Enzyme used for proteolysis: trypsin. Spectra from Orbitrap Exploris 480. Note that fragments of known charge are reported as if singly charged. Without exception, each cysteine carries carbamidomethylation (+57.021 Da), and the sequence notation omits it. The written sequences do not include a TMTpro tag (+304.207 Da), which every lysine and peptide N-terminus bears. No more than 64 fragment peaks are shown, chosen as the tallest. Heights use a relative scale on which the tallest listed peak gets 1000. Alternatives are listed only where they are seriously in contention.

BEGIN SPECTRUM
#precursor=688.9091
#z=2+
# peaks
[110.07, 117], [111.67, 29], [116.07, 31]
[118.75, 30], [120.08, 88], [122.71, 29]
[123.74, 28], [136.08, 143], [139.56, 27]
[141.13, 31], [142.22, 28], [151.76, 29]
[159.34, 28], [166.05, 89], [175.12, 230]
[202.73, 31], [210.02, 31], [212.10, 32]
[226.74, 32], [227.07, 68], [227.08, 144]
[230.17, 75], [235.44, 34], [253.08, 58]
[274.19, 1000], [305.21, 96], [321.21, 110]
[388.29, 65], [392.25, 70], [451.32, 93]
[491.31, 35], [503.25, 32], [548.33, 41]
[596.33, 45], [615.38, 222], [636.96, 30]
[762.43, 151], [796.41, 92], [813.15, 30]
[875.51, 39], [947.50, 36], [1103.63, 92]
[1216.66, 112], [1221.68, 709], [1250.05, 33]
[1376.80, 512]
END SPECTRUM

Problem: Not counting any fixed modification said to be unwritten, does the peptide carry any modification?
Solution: No.

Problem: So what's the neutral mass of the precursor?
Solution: 1375.804 Da, calculated as (m/z − 1.00728) × 2.

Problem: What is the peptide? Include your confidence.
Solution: SVGVDIIDVR (prob. 99%)

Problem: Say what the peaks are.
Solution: y1 at 175.12, y2 at 274.19, y5 at 615.38, b1 at 392.25, b2 at 491.31, b3 at 548.33, b5 at 762.43, b6 at 875.51, b8 at 1103.63, precursor at 1376.80, tag ion at 305.21

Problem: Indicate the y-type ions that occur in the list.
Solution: y1, y2 and y5.